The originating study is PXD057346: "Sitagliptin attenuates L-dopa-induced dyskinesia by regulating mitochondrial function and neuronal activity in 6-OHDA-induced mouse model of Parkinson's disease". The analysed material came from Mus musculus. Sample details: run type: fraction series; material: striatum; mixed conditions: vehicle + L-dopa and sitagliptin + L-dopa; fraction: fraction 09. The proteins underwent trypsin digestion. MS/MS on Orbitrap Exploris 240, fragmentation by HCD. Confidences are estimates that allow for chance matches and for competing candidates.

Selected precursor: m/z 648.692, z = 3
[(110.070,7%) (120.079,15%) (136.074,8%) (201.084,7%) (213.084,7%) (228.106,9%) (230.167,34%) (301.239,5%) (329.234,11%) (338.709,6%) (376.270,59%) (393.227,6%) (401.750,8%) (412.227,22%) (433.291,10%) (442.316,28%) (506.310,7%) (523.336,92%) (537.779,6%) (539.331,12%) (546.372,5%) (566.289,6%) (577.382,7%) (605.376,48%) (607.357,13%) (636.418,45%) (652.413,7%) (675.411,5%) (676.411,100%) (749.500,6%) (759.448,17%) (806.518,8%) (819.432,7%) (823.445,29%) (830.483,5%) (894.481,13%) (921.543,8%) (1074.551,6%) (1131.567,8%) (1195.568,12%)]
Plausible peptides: {"(tmt)-VIYAM(ox)AEDGLLFK(tmt)": "99%"}
Modified residues: a TMT 6/10/11-plex tag on the N-terminus, oxidation on M5 and a TMT 6/10/11-plex tag on K13
Chemical formula: C85[13C]8H148N16[15N]2O24S
Explained intensity: 81%
Backbone bonds with an ion: 12 of 12
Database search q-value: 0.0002
Neutral mass: 1943.054 Da
Stretches of unproven order: none
Fragment annotation:
- 120.079: F immonium
- 136.074: Y immonium
- 201.084: int(AE)
- 230.167: cleaved tag
- 301.239: a1
- 329.234: b1
- 376.270: y1
- 442.316: b2
- 506.310: y2-NH3
- 523.336: y2
- 577.382: a3
- 605.376: b3
- 636.418: y3
- 676.411: b4
- 749.500: y4
- 759.448: b5-CH4SO
- 806.518: y5
- 823.445: b5
- 830.483: b6-CH4SO
- 894.481: b6
- 921.543: y6
- 1074.551: b8-CH4SO
- 1131.567: b9-CH4SO
- 1195.568: b9